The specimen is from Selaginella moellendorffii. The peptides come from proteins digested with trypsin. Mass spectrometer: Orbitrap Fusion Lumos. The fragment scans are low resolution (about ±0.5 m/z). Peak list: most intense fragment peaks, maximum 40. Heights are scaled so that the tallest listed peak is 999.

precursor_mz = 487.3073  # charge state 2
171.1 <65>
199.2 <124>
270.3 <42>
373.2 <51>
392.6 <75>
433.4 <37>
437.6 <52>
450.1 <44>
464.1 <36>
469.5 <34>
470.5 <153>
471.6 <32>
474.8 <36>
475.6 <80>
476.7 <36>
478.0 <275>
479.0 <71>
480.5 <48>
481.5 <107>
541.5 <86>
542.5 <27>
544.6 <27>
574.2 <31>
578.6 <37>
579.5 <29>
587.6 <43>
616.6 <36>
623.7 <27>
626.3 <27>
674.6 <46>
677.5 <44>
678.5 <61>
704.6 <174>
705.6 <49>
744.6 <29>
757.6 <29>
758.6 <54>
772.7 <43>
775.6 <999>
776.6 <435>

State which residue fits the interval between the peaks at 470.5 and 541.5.
The gap is 71.0, which matches alanine (A), residue mass 71.0.

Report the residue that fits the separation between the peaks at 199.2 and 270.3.
Gap of 71.1 observed, consistent with residue mass 71.0 for alanine (A).

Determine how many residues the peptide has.
It has 9 residues.

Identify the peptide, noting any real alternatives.
VVAYAPLLK
P(correct): 0.99

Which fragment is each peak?
171.1: a2
199.2: b2
270.3: b3
433.4: b4
470.5: y4
471.6: y4 isotope
541.5: y5
542.5: y5 isotope
704.6: y6
705.6: y6 isotope
758.6: y7-NH3
775.6: y7
776.6: y7 isotope

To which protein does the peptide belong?
Serine aminopeptidase S33 domain-containing protein (SELMODRAFT_441277, D8RI76), residues 236 to 244; number of other genes with the same peptide: 2.

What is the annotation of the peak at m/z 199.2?
The peak at m/z 199.2 is the ion b2, which here means the first 2 residues (VV), charge 1+.

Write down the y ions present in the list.
y4, y5, y6 and y7.

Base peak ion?
Identity of m/z 775.6: y7 - the last 7 residues (AYAPLLK), charge 1+.